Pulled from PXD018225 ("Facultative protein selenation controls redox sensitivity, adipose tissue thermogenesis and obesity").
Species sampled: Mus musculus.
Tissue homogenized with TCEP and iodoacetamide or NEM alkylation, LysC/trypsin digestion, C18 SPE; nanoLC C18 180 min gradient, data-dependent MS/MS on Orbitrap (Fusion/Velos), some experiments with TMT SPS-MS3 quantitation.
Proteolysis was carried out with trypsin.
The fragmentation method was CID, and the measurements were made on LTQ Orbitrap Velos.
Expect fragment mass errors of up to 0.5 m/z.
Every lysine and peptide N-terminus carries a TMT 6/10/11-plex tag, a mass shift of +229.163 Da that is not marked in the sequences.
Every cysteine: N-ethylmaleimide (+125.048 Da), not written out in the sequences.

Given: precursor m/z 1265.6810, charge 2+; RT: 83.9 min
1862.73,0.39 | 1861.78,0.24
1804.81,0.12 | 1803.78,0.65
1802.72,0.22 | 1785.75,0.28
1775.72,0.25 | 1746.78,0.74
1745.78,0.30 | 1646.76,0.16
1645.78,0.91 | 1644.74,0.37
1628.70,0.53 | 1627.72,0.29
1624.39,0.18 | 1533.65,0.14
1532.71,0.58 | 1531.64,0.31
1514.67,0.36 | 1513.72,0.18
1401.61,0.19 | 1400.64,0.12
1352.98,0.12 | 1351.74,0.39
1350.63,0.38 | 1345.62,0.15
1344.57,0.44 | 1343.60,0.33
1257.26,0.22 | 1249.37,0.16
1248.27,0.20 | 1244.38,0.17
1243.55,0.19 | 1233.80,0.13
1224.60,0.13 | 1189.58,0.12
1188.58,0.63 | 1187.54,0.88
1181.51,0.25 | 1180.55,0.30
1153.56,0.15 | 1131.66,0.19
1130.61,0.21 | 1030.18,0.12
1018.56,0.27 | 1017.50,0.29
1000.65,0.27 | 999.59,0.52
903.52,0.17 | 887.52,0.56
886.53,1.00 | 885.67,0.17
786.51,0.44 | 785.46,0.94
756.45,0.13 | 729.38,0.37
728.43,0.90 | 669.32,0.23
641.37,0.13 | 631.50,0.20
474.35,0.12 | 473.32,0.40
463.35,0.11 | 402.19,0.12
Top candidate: ATAPVSFNYYGMITGPPASK
Certainty: 0.99
Modified residues: only the fixed ones
Chemical formula: C111[13C]8H182N24[15N]2O32S
Bond coverage: 15 of 19
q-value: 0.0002
Organism: Mus musculus
Observed mass: 2529.347 Da
Identified fragments: 886.53 y7 | 785.46 y6 | 728.43 y5 | 1187.54 y10 | 1188.58 y10 M+1 | 887.52 y7 M+1 | 999.59 y8 | 786.51 y6 M+1 | 473.32 b3 | 1351.74 y11 M+1 | 1350.63 y11 | 729.38 y5 M+1 | 1644.74 b13 | 1514.67 b12-NH3 | 1343.60 b10 | 1531.64 b12 | 1180.55 b9 | 1745.78 b14 | 1017.50 b8 | 1627.72 y13 | 1785.75 b15-NH3 | 1000.65 y8 M+1 | 1181.51 b9 M+1 | 1861.78 y15 | 669.32 b5 | 1802.72 b15 | 1130.61 y9 | 631.50 y4 | 1131.66 y9 M+1 | 1513.72 y12 | 903.52 b7 | 641.37 a5 | 756.45 b6 | 1400.64 b11 | 402.19 b2 | 474.35 b3 M+1 | 463.35 y2